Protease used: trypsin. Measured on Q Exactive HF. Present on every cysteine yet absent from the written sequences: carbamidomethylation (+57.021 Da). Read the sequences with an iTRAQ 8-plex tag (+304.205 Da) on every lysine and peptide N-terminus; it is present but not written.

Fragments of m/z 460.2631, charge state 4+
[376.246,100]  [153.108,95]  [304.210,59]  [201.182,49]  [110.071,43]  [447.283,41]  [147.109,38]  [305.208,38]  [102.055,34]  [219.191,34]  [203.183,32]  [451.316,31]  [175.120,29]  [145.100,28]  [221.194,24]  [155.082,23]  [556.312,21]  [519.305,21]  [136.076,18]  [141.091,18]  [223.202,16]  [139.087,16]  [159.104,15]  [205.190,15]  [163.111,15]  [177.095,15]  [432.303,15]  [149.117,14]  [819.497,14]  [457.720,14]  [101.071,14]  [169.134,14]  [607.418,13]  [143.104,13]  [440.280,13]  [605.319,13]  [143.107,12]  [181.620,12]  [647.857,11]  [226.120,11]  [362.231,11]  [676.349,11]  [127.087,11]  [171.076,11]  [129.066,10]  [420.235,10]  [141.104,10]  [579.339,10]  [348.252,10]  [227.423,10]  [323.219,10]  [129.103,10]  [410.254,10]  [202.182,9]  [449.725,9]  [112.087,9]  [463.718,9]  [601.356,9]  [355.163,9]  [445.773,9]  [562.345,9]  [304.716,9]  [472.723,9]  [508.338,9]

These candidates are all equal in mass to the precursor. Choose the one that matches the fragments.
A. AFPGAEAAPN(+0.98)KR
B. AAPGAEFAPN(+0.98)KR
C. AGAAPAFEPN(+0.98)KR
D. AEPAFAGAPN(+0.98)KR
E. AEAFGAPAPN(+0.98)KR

B fits best. Matching b and y ions: 7 for A, 11 for B, 6 for C, 7 for D and 7 for E.

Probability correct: 0.99
Peak identities:
376.246 b_1
304.210 y_2^2
447.283 b_2
102.055 E immonium
175.120 y_1
519.305 y_6^2
819.497 y_4
607.418 y_2
647.857 y_9^2
226.120 int(APG)
348.252 a_1
410.254 y_4^2
112.087 R-17 immonium
601.356 b_4
355.163 int(PGAE)
445.773 y_5^2